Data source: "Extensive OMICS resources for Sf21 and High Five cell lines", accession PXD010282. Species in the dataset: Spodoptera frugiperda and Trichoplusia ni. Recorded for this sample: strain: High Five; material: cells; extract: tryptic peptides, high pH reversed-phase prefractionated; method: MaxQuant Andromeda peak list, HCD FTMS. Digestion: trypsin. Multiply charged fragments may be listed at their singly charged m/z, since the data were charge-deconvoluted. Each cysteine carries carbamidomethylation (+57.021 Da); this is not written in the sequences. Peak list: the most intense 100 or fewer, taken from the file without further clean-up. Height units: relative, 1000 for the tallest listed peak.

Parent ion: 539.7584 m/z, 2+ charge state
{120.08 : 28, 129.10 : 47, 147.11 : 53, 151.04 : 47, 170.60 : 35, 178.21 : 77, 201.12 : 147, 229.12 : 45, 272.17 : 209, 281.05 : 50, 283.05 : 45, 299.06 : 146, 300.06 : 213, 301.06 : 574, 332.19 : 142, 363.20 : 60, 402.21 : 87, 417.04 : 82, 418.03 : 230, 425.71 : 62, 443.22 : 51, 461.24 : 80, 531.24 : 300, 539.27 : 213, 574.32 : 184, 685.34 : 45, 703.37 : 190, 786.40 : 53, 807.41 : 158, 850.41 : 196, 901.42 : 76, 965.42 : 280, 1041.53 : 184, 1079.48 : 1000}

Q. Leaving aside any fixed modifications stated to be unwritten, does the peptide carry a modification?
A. Yes, the peptide carries oxidation on M3.

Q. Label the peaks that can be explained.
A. 129.10 -> y1-H2O | 147.11 -> y1 | 201.12 -> a2 | 229.12 -> b2 | 332.19 -> y3 | 425.71 -> y7(2+) | 443.22 -> y4-H2O | 461.24 -> y4 | 531.24 -> prec-NH3(2+) | 574.32 -> y5 | 685.34 -> y6-H2O | 703.37 -> y6 | 786.40 -> y7-CH4SO | 850.41 -> y7 | 965.42 -> y8

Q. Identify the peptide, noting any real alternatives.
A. LDM(+15.99)EIEGQK, confident, 99%

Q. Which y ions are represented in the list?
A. y1, y3, y4, y5, y6, y7 and y8.

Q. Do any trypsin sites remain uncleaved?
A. None.